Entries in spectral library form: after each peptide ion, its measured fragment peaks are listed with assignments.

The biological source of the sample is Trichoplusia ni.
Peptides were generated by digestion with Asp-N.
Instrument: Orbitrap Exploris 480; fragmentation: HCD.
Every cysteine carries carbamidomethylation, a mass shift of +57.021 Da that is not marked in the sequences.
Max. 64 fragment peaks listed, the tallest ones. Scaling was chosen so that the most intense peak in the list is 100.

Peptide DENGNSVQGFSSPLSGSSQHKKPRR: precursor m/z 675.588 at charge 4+
120.081 <33> <Imm-F>
129.102 <100>
133.043 <15>
162.022 <10>
175.120 <11> <y_1>
179.049 <70>
181.108 <28>
186.124 <12> <y_4^3>
209.104 <70>
217.083 <14> <a_2>
226.156 <8>
240.135 <8>
245.077 <16> <b_2>
292.132 <7> <int. GFS>
410.224 <10>
466.203 <7>
493.283 <20> <y_13^3>
538.794 <9>
553.236 <16>
559.631 <10>
560.293 <9>
571.248 <20>
590.838 <16> <y_10^2>
628.329 <8>
634.354 <44> <y_11^2>
640.837 <8>
641.339 <10>
641.403 <9>
656.018 <11>
671.749 <15>
671.950 <7>
672.152 <8>
672.350 <9>
690.893 <17> <y_12^2>
696.348 <11>
696.850 <20>
701.380 <10>
730.912 <10> <y_13-NH3^2>
739.422 <80> <y_13^2>
745.881 <24>
782.938 <27> <y_14^2>
792.165 <10>
792.421 <12>
797.427 <7>
799.674 <7>
799.928 <9>
809.404 <9>
809.930 <10>
817.946 <9> <y_15-NH3^2>
819.440 <41>
826.452 <46> <y_15^2>
838.439 <11>
848.931 <9>
854.366 <18>
878.803 <8>
899.991 <10> <y_16^2>
928.499 <52> <y_17^2>
939.470 <16>
939.967 <22>
984.016 <9> <y_18-NH3^2>
992.526 <23> <y_18^2>
993.188 <8>
1007.548 <8>
1047.037 <8>
Est. probability: 0.99